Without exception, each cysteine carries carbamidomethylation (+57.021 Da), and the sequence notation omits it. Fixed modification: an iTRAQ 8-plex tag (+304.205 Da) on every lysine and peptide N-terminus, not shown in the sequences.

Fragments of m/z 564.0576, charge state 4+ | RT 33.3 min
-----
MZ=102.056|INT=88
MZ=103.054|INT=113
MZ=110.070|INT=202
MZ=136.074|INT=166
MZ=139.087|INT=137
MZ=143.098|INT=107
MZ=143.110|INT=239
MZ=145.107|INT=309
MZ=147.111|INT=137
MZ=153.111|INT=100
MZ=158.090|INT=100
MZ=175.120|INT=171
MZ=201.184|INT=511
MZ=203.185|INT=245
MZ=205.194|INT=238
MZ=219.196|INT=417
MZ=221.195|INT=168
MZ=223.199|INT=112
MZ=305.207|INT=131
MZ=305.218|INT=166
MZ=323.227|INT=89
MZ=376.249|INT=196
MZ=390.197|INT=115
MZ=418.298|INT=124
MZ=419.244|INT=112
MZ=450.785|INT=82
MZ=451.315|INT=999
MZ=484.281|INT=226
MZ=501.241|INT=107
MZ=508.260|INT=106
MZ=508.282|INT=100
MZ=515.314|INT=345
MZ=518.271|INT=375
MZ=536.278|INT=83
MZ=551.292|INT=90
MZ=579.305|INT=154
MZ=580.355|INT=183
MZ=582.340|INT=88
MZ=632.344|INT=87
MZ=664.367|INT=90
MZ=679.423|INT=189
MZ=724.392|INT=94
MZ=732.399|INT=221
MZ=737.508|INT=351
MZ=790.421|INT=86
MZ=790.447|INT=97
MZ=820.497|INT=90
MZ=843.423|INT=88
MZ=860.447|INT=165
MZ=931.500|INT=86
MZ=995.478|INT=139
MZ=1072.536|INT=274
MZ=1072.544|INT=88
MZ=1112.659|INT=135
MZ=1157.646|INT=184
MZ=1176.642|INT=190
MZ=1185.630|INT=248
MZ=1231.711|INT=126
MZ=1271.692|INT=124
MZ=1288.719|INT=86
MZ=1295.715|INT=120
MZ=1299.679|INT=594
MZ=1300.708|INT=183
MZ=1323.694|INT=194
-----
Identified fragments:
- y1 +K, 451.315
- y3 +DL, 679.423
- b1 +A, 376.249
- b2 +C, 536.278
- b6 2+, 508.260
- b7 +G, 1072.544
- b8 +L, 1185.630
- b9 +N, 1299.679
- y4-NH3, 790.447
- y7-H2O 2+, 582.340
- y10-NH3 2+, 724.392
- b2-H2O, 518.271
- a2, 508.282
Sequence: ACPRPEGLNFQDLK
Confidence in the match: 0.99
Formula: C85[13C]14H161N27[15N]2O28S; Cleavages seen: 8 of 13; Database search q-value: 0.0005

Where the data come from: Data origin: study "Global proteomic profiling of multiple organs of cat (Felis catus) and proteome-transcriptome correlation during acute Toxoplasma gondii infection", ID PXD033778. Material from Felis catus was analysed. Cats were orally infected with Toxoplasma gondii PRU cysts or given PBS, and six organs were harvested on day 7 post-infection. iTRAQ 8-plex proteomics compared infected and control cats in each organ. Sample details: time: 7 days post-infection. Protein cleavage by trypsin. These spectra were measured on TripleTOF 5600.